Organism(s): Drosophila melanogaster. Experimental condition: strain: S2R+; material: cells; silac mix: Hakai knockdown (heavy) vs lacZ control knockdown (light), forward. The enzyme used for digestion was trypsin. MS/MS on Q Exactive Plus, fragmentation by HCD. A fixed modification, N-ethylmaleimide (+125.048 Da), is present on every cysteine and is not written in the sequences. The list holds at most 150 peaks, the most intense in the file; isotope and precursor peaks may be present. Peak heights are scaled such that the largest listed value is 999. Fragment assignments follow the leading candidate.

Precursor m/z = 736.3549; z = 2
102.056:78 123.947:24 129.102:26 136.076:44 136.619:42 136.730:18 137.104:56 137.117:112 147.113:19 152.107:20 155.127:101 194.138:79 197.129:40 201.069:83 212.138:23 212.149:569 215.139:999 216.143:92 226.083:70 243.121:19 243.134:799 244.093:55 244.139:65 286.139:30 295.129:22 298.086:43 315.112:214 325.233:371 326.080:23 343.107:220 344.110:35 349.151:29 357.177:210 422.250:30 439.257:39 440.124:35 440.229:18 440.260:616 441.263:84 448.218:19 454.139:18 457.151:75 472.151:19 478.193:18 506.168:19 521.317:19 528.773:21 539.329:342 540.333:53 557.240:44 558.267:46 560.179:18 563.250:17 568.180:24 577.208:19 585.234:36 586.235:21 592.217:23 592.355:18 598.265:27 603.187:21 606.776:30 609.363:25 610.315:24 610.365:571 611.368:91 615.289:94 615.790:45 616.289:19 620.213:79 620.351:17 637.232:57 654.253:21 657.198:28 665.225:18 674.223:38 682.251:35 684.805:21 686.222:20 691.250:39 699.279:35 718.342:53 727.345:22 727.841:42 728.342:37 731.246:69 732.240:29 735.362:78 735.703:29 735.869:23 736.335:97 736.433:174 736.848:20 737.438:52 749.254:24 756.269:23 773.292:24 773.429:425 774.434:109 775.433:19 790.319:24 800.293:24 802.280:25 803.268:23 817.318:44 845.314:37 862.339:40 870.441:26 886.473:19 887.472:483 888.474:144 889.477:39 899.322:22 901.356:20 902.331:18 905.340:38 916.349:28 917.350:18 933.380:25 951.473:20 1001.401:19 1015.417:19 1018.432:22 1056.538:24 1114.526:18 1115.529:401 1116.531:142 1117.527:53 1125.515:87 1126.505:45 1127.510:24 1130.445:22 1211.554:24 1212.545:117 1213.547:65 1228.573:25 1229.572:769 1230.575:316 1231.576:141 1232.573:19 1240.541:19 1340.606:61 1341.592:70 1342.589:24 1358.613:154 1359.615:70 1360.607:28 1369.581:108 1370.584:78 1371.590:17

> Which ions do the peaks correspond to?
155.127 y1 +K[Label:13C(6)15N(2)]; 212.149 y2 +G; 325.233 y3 +L; 440.260 y4 +D; 539.329 y5 +V; 610.365 y6 +A; 773.429 y7 +Y; 887.472 y8 +N; 1115.529 y9 +C; 558.267 y9²⁺; 1229.572 y10 +N; 615.289 y10²⁺; 1358.613 y11 +E; 243.134 b2 +LE; 357.177 b3 +N; 585.234 b4 +C; 699.279 b5 +N; 862.339 b6 +Y; 933.380 b7 +A; 137.117 y1-H2O; 194.138 y2-H2O; 422.250 y4-H2O; 521.317 y5-H2O; 592.355 y6-H2O; 870.441 y8-NH3; 1211.554 y10-H2O; 1212.545 y10-NH3; 606.776 y10-NH3²⁺; 1340.606 y11-H2O; 1341.592 y11-NH3; 682.251 b5-NH3; 845.314 b6-NH3; 916.349 b7-NH3; 1015.417 b8-NH3; 1130.445 b9-NH3; 215.139 a2; 557.240 a4; 727.345 precursor-H2O²⁺; 727.841 precursor-NH3²⁺; 226.083 int EN-H2O; 244.093 int EN; 286.139 int AVD; 315.112 int NC-CO; 343.107 int NC; 349.151 int NYA; 448.218 int NYAV; 454.139 int ENC-H2O; 457.151 int NCN; 472.151 int ENC; 506.168 int CNY; 577.208 int CNYA; 620.213 int NCNY; 102.056 E immonium; 136.076 Y immonium; 216.143 a2 isotope; 244.139 b2 isotope; 344.110 int NC isotope; 441.263 y4 isotope; 540.333 y5 isotope; 586.235 b4 isotope; 611.368 y6 isotope; 615.790 y10²⁺ isotope; 616.289 y10²⁺ 2nd isotope; 728.342 precursor-NH3²⁺ isotope; 774.434 y7 isotope; 775.433 y7 2nd isotope; 888.474 y8 isotope; 889.477 y8 2nd isotope; 917.350 b7-NH3 isotope; 1116.531 y9 isotope; 1117.527 y9 2nd isotope; 1213.547 y10-NH3 isotope; 1230.575 y10 isotope; 1231.576 y10 2nd isotope; 1232.573 y10 3rd isotope; 1342.589 y11-NH3 isotope; 1359.615 y11 isotope; 1360.607 y11 2nd isotope

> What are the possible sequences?
- LENCNYAVDLGK[Label:13C(6)15N(2)] (prob. 99%)

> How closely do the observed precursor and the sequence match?
The calculated m/z is 736.3525, so the error is +3.3 ppm.

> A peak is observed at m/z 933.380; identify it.
Peak at m/z 933.380, assigned b7: the first 7 residues (LENCNYA), charge 1+.

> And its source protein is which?
SD23213p (Fim-RD, D0IQI3), residues 455 to 466; it is shared, with other genes numbering 2.